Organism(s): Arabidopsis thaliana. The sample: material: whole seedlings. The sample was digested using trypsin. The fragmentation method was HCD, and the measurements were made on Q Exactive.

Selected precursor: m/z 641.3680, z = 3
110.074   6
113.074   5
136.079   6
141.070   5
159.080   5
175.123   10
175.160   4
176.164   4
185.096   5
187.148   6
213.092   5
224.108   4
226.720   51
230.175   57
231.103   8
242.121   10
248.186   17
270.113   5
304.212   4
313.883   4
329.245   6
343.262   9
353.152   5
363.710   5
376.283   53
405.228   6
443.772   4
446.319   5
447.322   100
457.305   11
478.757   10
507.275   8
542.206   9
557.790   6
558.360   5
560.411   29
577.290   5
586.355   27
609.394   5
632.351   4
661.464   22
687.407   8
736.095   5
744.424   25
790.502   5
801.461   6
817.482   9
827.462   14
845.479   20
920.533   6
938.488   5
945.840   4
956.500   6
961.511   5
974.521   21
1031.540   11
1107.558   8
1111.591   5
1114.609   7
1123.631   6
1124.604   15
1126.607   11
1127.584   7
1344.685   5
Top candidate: (tmt)-VGAETGTEGTETIAK(tmt)
Conf.: secure, 99%
Modified residues: a TMT 6/10/11-plex tag on the N-terminus and a TMT 6/10/11-plex tag on K15
Chemical formula: C76[13C]8H142N18[15N]2O30
Mass error: +21.4 ppm
Matched intensity: 59%
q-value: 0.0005
Observed mass: 1921.082 Da
Order not fixed by the main ion series: G2-A3
Fragment ions: 447.322: y2, 230.175: tag ion, 376.283: y1, 560.411: y3, 586.355: b4, 744.424: b6, 661.464: y4, 974.521: b8, 845.479: b7, 827.462: b7-H2O, 457.305: b3, 1031.540: b9, 817.482: a7, 231.103: internal ET, 687.407: b5, 329.245: b1, 956.500: b8-H2O, 1344.685: b12-H2O, 159.080: internal TG, 213.092: internal ET-H2O, 790.502: y5, 141.070: internal TG-H2O, 558.360: a4